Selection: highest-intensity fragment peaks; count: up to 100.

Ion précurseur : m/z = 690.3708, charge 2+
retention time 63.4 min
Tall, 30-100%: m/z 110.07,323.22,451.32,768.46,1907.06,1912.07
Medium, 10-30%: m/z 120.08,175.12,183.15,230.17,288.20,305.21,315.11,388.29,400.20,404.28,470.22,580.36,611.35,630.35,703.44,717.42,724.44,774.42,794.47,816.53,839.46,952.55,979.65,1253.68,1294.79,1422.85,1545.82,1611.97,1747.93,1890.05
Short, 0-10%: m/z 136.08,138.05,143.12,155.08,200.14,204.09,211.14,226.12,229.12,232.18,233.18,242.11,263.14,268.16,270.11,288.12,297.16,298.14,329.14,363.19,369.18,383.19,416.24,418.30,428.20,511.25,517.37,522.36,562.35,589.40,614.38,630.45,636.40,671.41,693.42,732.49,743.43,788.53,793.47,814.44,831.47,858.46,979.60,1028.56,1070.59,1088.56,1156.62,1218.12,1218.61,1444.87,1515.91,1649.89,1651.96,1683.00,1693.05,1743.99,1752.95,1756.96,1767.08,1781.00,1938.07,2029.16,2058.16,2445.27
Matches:
1. C[Carbamidomethyl]GPLIDLC[Carbamidomethyl]K[TMTpro]: 0.90
Formula: C53[13C]7H103N13[15N]2O17S2; Theoretical neutral mass: 1378.7273 Da; Bonds covered: 6 of 8; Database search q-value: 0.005; Protein match: threonine--tRNA ligase (Tars3, A0A8I6AAW1); Protein positions: 321-329; Protein's organism: Rattus norvegicus
Ions assigned: 305.21: tag ion, 315.11: b3+, 400.20: a4+, 428.20: b4+, 451.32: y1+, 611.35: y2+, 724.44: y3+, 839.46: y4+, 952.55: y5+

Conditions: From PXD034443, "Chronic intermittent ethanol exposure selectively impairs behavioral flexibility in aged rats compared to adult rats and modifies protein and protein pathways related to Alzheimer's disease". Sampled organism(s): Rattus norvegicus. Experimental condition: material: hippocampus; time: young adult (8 weeks old at start); tmt mix: ethanol gavage and water gavage rats; fraction: 24. enzyme=trypsin. Run on Q Exactive HF.